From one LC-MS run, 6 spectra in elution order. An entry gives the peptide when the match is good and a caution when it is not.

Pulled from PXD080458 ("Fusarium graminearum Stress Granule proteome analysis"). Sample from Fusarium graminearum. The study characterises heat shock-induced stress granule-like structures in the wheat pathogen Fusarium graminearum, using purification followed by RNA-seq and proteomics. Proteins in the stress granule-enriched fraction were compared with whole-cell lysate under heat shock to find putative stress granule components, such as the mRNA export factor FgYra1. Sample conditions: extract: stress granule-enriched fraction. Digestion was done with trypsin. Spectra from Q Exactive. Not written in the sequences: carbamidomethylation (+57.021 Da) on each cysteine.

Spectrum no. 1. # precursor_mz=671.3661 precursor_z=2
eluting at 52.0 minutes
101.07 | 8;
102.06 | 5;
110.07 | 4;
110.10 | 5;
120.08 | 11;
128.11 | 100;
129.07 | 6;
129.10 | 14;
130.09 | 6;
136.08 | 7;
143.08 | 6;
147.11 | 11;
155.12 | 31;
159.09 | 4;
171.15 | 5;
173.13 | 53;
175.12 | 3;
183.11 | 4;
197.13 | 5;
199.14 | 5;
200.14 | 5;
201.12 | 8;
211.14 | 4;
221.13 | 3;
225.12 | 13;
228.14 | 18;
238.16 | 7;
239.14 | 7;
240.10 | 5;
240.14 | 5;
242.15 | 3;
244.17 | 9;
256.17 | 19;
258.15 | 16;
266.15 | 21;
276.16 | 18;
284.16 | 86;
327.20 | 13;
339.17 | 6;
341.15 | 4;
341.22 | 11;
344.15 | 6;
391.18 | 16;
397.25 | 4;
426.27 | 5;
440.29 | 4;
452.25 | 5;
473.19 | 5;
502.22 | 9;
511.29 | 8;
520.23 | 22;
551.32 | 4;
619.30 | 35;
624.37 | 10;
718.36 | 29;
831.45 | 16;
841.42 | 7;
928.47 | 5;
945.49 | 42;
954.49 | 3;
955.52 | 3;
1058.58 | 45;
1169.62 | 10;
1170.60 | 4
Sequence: [Acetyl]-LQINLVVEDEK
Reliability: 85%
Close rivals: something unlisted (15%)
Error: -0.8 ppm
Share of listed intensity explained: 72%
Backbone bonds with an ion: 9 of 10
Observed mass: 1340.718 Da
Residues whose order the peaks leave open: L1-Q2
Labelled peaks:
101.07 | 8 = Imm-Q;
102.06 | 5 = Imm-E;
110.07 | 4 = ?;
110.10 | 5 = ?;
120.08 | 11 = ?;
128.11 | 100 = a1;
129.07 | 6 = ?;
129.10 | 14 = y1-H2O;
130.09 | 6 = y1-NH3;
136.08 | 7 = ?;
143.08 | 6 = ?;
147.11 | 11 = y1;
155.12 | 31 = ?;
159.09 | 4 = ?;
171.15 | 5 = VV-CO internal;
173.13 | 53 = ?;
175.12 | 3 = ?;
183.11 | 4 = ?;
197.13 | 5 = ?;
199.14 | 5 = VV internal;
200.14 | 5 = IN-CO internal;
201.12 | 8 = ?;
211.14 | 4 = ?;
221.13 | 3 = ?;
225.12 | 13 = ?;
228.14 | 18 = IN internal;
238.16 | 7 = ?;
239.14 | 7 = ?;
240.10 | 5 = ?;
240.14 | 5 = ?;
242.15 | 3 = QI internal;
244.17 | 9 = ?;
256.17 | 19 = a2;
258.15 | 16 = y2-H2O;
266.15 | 21 = b2-H2O;
276.16 | 18 = y2;
284.16 | 86 = b2;
327.20 | 13 = NLV internal;
339.17 | 6 = ?;
341.15 | 4 = ?;
341.22 | 11 = INL internal;
344.15 | 6 = VED internal;
391.18 | 16 = y3;
397.25 | 4 = b3;
426.27 | 5 = NLVV internal;
440.29 | 4 = INLV internal;
452.25 | 5 = ?;
473.19 | 5 = VEDE internal;
502.22 | 9 = y4-H2O;
511.29 | 8 = b4;
520.23 | 22 = y4;
551.32 | 4 = ?;
619.30 | 35 = y5;
624.37 | 10 = b5;
718.36 | 29 = y6;
831.45 | 16 = y7;
841.42 | 7 = ?;
928.47 | 5 = y8-NH3;
945.49 | 42 = y8;
954.49 | 3 = ?;
955.52 | 3 = ?;
1058.58 | 45 = y9;
1169.62 | 10 = ?;
1170.60 | 4 = ?

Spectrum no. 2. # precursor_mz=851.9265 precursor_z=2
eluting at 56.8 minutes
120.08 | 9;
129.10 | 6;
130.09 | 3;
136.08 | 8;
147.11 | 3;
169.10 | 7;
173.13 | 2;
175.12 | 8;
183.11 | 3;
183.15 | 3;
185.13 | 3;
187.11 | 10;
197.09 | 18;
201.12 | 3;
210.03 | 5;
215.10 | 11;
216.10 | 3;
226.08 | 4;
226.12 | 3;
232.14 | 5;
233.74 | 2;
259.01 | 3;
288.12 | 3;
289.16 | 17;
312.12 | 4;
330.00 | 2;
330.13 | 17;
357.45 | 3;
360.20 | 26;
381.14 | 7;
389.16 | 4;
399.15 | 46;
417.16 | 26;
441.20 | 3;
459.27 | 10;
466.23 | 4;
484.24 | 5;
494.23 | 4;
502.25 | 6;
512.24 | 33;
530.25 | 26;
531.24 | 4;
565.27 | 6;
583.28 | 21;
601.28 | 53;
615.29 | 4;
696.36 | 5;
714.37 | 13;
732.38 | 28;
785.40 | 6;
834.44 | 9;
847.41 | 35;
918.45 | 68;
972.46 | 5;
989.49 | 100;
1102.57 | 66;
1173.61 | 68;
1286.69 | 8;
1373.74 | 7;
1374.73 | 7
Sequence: [Acetyl]-TADSLALAADCLVAGGR
Reliability: 90%
Error: +1.7 ppm
Share of listed intensity explained: 86%
Backbone bonds with an ion: 14 of 16
Observed mass: 1701.838 Da
Residues whose order the peaks leave open: T1-A2, C11-L12
Labelled peaks:
120.08 | 9 = ?;
129.10 | 6 = ?;
130.09 | 3 = ?;
136.08 | 8 = ?;
147.11 | 3 = ?;
169.10 | 7 = ?;
173.13 | 2 = SL-CO internal;
175.12 | 8 = y1;
183.11 | 3 = SL-H2O internal;
183.15 | 3 = ?;
185.13 | 3 = LA internal;
187.11 | 10 = a2;
197.09 | 18 = b2-H2O;
201.12 | 3 = SL internal;
210.03 | 5 = ?;
215.10 | 11 = b2;
216.10 | 3 = ?;
226.08 | 4 = ?;
226.12 | 3 = ?;
232.14 | 5 = y2;
233.74 | 2 = ?;
259.01 | 3 = ?;
288.12 | 3 = ?;
289.16 | 17 = y3;
312.12 | 4 = b3-H2O;
330.00 | 2 = ?;
330.13 | 17 = b3;
357.45 | 3 = ?;
360.20 | 26 = y4;
381.14 | 7 = ?;
389.16 | 4 = a4;
399.15 | 46 = b4-H2O;
417.16 | 26 = b4;
441.20 | 3 = ?;
459.27 | 10 = y5;
466.23 | 4 = ?;
484.24 | 5 = ?;
494.23 | 4 = ?;
502.25 | 6 = a5;
512.24 | 33 = b5-H2O;
530.25 | 26 = b5;
531.24 | 4 = ?;
565.27 | 6 = ?;
583.28 | 21 = b6-H2O;
601.28 | 53 = b6;
615.29 | 4 = ?;
696.36 | 5 = b7-H2O;
714.37 | 13 = b7;
732.38 | 28 = y7;
785.40 | 6 = b8;
834.44 | 9 = ?;
847.41 | 35 = y8;
918.45 | 68 = y9;
972.46 | 5 = y10-NH3;
989.49 | 100 = y10;
1102.57 | 66 = y11;
1173.61 | 68 = y12;
1286.69 | 8 = y13;
1373.74 | 7 = ?;
1374.73 | 7 = ?

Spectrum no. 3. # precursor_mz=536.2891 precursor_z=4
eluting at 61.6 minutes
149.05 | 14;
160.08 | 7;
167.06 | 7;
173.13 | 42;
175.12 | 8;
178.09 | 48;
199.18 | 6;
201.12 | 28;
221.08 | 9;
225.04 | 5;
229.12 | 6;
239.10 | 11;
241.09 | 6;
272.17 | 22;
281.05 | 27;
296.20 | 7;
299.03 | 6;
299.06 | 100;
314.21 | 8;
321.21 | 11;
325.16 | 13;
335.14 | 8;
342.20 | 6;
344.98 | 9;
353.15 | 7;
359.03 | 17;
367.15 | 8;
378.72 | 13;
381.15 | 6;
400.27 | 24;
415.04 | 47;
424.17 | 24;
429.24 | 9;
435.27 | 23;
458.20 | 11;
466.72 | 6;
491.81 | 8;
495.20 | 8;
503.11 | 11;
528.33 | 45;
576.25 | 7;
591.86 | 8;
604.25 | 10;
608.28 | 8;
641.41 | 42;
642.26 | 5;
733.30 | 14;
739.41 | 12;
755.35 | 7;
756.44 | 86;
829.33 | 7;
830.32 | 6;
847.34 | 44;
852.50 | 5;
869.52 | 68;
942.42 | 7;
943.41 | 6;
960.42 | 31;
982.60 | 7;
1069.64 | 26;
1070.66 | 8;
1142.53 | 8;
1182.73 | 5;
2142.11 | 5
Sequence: [Acetyl]-YFNHENIISILDIQKPR
Reliability: 65%
Close rivals: something unlisted (35%)
Observed mass: 2141.127 Da
Labelled peaks:
149.05 | 14 = ?;
160.08 | 7 = ?;
167.06 | 7 = ?;
173.13 | 42 = IS-CO internal;
175.12 | 8 = y1;
178.09 | 48 = a1;
199.18 | 6 = ?;
201.12 | 28 = IS internal;
221.08 | 9 = ?;
225.04 | 5 = ?;
229.12 | 6 = LD internal;
239.10 | 11 = ?;
241.09 | 6 = ?;
272.17 | 22 = y2;
281.05 | 27 = ?;
296.20 | 7 = IIS-H2O internal;
299.03 | 6 = ?;
299.06 | 100 = ?;
314.21 | 8 = IIS internal;
321.21 | 11 = y5++;
325.16 | 13 = a2;
335.14 | 8 = b2-H2O;
342.20 | 6 = ILD internal;
344.98 | 9 = ?;
353.15 | 7 = b2;
359.03 | 17 = ?;
367.15 | 8 = b5++;
378.72 | 13 = y6++;
381.15 | 6 = NHE internal;
400.27 | 24 = y3;
415.04 | 47 = ?;
424.17 | 24 = b6++;
429.24 | 9 = SILD internal;
435.27 | 23 = y7++;
458.20 | 11 = ?;
466.72 | 6 = ?;
491.81 | 8 = y8++;
495.20 | 8 = NHEN internal;
503.11 | 11 = ?;
528.33 | 45 = y4;
576.25 | 7 = a4;
591.86 | 8 = y10++;
604.25 | 10 = b4;
608.28 | 8 = ?;
641.41 | 42 = y5;
642.26 | 5 = ?;
733.30 | 14 = b5;
739.41 | 12 = y6-NH3;
755.35 | 7 = ?;
756.44 | 86 = y6;
829.33 | 7 = b6-H2O;
830.32 | 6 = b6-NH3;
847.34 | 44 = b6;
852.50 | 5 = y7-NH3;
869.52 | 68 = y7;
942.42 | 7 = b7-H2O;
943.41 | 6 = b7-NH3;
960.42 | 31 = b7;
982.60 | 7 = y8;
1069.64 | 26 = y9;
1070.66 | 8 = ?;
1142.53 | 8 = b9-H2O;
1182.73 | 5 = y10;
2142.11 | 5 = ?

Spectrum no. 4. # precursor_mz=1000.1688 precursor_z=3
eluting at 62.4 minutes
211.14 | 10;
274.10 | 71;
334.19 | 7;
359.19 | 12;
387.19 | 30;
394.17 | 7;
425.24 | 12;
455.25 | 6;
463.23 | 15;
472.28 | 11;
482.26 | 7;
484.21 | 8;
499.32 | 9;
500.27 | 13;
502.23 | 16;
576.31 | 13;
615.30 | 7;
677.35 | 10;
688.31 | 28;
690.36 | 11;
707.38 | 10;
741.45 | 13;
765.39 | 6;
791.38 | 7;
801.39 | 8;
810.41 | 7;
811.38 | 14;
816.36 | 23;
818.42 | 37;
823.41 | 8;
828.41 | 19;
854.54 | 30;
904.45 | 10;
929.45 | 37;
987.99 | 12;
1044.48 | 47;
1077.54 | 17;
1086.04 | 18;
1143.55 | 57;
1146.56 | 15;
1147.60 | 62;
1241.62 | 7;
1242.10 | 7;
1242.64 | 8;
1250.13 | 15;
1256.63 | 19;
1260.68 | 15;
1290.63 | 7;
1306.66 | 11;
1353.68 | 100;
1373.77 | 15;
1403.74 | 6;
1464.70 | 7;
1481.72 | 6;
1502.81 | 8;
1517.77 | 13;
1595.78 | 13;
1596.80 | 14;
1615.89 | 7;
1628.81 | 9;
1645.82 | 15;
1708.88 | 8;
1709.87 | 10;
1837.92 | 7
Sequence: TGDLLDNVPVHELNQPIVDLQWS[Formyl]PDR
Reliability: 85%
Close rivals: something unlisted (15%)
Error: +0.5 ppm
Share of listed intensity explained: 80%
Backbone bonds with an ion: 19 of 25
Observed mass: 2997.485 Da
Residues whose order the peaks leave open: T1-D3, N7-V8, P9-V10, P24-R26
Labelled peaks:
211.14 | 10 = PI internal;
274.10 | 71 = b3;
334.19 | 7 = PVH internal;
359.19 | 12 = a4;
387.19 | 30 = b4;
394.17 | 7 = ?;
425.24 | 12 = PIVD internal;
455.25 | 6 = ?;
463.23 | 15 = PVHE internal;
472.28 | 11 = a5;
482.26 | 7 = b5-H2O;
484.21 | 8 = y4-H2O;
499.32 | 9 = ?;
500.27 | 13 = b5;
502.23 | 16 = y4;
576.31 | 13 = PVHEL internal;
615.30 | 7 = b6;
677.35 | 10 = y11++;
688.31 | 28 = y5;
690.36 | 11 = PVHELN internal;
707.38 | 10 = ?;
741.45 | 13 = ?;
765.39 | 6 = ?;
791.38 | 7 = ?;
801.39 | 8 = ?;
810.41 | 7 = b8-H2O;
811.38 | 14 = b8-NH3;
816.36 | 23 = y6;
818.42 | 37 = ?;
823.41 | 8 = b15++;
828.41 | 19 = b8;
854.54 | 30 = ?;
904.45 | 10 = ?;
929.45 | 37 = y7;
987.99 | 12 = y16++;
1044.48 | 47 = y8;
1077.54 | 17 = y18-NH3++;
1086.04 | 18 = y18++;
1143.55 | 57 = y9;
1146.56 | 15 = ?;
1147.60 | 62 = b21-NH3++;
1241.62 | 7 = y21-NH3++;
1242.10 | 7 = ?;
1242.64 | 8 = ?;
1250.13 | 15 = y21++;
1256.63 | 19 = y10;
1260.68 | 15 = ?;
1290.63 | 7 = b12;
1306.66 | 11 = b23++;
1353.68 | 100 = y11;
1373.77 | 15 = ?;
1403.74 | 6 = b13;
1464.70 | 7 = y12-NH3;
1481.72 | 6 = y12;
1502.81 | 8 = ?;
1517.77 | 13 = b14;
1595.78 | 13 = y13;
1596.80 | 14 = y13 iso1;
1615.89 | 7 = ?;
1628.81 | 9 = b15-NH3;
1645.82 | 15 = b15;
1708.88 | 8 = y14;
1709.87 | 10 = y14 iso1;
1837.92 | 7 = y15

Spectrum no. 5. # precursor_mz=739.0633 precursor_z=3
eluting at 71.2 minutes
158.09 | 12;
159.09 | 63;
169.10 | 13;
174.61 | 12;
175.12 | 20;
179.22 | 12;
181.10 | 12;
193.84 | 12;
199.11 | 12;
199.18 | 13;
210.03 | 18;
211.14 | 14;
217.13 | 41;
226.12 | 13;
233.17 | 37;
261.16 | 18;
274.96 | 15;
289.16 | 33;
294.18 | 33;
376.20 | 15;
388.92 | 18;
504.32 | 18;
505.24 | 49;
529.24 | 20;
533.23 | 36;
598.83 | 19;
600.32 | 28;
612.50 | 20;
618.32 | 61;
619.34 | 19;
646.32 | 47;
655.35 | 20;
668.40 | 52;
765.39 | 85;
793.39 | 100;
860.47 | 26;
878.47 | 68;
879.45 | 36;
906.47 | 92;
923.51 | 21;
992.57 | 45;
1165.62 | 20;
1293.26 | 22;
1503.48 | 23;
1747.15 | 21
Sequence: DKLPTLPASSWILFIS[Formyl]ENR
Reliability: 60%
Close rivals: DKLPTLPAS[Formyl]SWILFISENR (10%); DKLPTLPASS[Formyl]WILFISENR (10%); something unlisted (20%)
The peaks do not settle the modification site.
Observed mass: 2214.168 Da
Labelled peaks for the leading candidate:
158.09 | 12 = y1-NH3;
159.09 | 63 = Imm-W;
169.10 | 13 = PA internal;
174.61 | 12 = ?;
175.12 | 20 = y1;
179.22 | 12 = ?;
181.10 | 12 = PT-H2O internal;
193.84 | 12 = ?;
199.11 | 12 = PT internal;
199.18 | 13 = ?;
210.03 | 18 = ?;
211.14 | 14 = LP internal;
217.13 | 41 = ?;
226.12 | 13 = b2-H2O;
233.17 | 37 = LF-CO internal;
261.16 | 18 = LF internal;
274.96 | 15 = ?;
289.16 | 33 = y2;
294.18 | 33 = ?;
376.20 | 15 = ?;
388.92 | 18 = ?;
504.32 | 18 = ?;
505.24 | 49 = ?;
529.24 | 20 = PASSW internal;
533.23 | 36 = y4;
598.83 | 19 = ?;
600.32 | 28 = ?;
612.50 | 20 = ?;
618.32 | 61 = ?;
619.34 | 19 = ?;
646.32 | 47 = y5;
655.35 | 20 = ?;
668.40 | 52 = b6;
765.39 | 85 = y13-H2O++;
793.39 | 100 = y6;
860.47 | 26 = ?;
878.47 | 68 = ?;
879.45 | 36 = ?;
906.47 | 92 = y7;
923.51 | 21 = ?;
992.57 | 45 = ?;
1165.62 | 20 = ?;
1293.26 | 22 = ?;
1503.48 | 23 = ?;
1747.15 | 21 = ?

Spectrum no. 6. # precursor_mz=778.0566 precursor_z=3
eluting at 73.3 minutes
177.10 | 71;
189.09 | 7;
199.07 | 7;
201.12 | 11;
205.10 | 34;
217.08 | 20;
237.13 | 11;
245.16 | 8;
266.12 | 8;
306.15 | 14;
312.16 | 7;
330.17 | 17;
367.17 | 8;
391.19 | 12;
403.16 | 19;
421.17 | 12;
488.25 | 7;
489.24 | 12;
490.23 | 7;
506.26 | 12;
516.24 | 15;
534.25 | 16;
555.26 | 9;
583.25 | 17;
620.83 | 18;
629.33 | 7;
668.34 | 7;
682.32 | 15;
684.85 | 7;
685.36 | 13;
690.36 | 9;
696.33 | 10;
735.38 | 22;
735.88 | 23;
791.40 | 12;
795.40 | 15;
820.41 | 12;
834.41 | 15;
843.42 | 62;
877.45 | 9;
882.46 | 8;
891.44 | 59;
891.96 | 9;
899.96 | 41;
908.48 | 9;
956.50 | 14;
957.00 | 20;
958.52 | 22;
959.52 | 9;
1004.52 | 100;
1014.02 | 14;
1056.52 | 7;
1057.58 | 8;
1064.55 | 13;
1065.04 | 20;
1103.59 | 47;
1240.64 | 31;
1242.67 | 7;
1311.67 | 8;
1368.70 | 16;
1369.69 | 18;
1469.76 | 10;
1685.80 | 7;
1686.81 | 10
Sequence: GFTDLLSETGAHVLNSWLS[Formyl]TR
Reliability: 65%
Close rivals: GFTDLLSETGAHVLNSWLST[Formyl]R (20%)
The peaks do not settle the modification site.
Observed mass: 2331.148 Da
Labelled peaks for the leading candidate:
177.10 | 71 = a2;
189.09 | 7 = TD-CO internal;
199.07 | 7 = TD-H2O internal;
201.12 | 11 = LS internal;
205.10 | 34 = b2;
217.08 | 20 = TD internal;
237.13 | 11 = HV internal;
245.16 | 8 = ?;
266.12 | 8 = GAH internal;
306.15 | 14 = b3;
312.16 | 7 = TDL-H2O internal;
330.17 | 17 = TDL internal;
367.17 | 8 = TGAH internal;
391.19 | 12 = y3;
403.16 | 19 = b4-H2O;
421.17 | 12 = b4;
488.25 | 7 = ?;
489.24 | 12 = ?;
490.23 | 7 = ?;
506.26 | 12 = a5;
516.24 | 15 = b5-H2O;
534.25 | 16 = b5;
555.26 | 9 = ?;
583.25 | 17 = ?;
620.83 | 18 = y10++;
629.33 | 7 = b6-H2O;
668.34 | 7 = ?;
682.32 | 15 = ?;
684.85 | 7 = y12++;
685.36 | 13 = ?;
690.36 | 9 = y5;
696.33 | 10 = ?;
735.38 | 22 = y13++;
735.88 | 23 = y13++ iso1;
791.40 | 12 = ?;
795.40 | 15 = ?;
820.41 | 12 = ?;
834.41 | 15 = y15-H2O++;
843.42 | 62 = y15++;
877.45 | 9 = ?;
882.46 | 8 = ?;
891.44 | 59 = y7;
891.96 | 9 = ?;
899.96 | 41 = y16++;
908.48 | 9 = ?;
956.50 | 14 = y17++;
957.00 | 20 = y17++ iso1;
958.52 | 22 = ?;
959.52 | 9 = ?;
1004.52 | 100 = y8;
1014.02 | 14 = y18++;
1056.52 | 7 = ?;
1057.58 | 8 = ?;
1064.55 | 13 = y19++;
1065.04 | 20 = y19++ iso1;
1103.59 | 47 = y9;
1240.64 | 31 = y10;
1242.67 | 7 = ?;
1311.67 | 8 = y11;
1368.70 | 16 = y12;
1369.69 | 18 = y12 iso1;
1469.76 | 10 = y13;
1685.80 | 7 = ?;
1686.81 | 10 = ?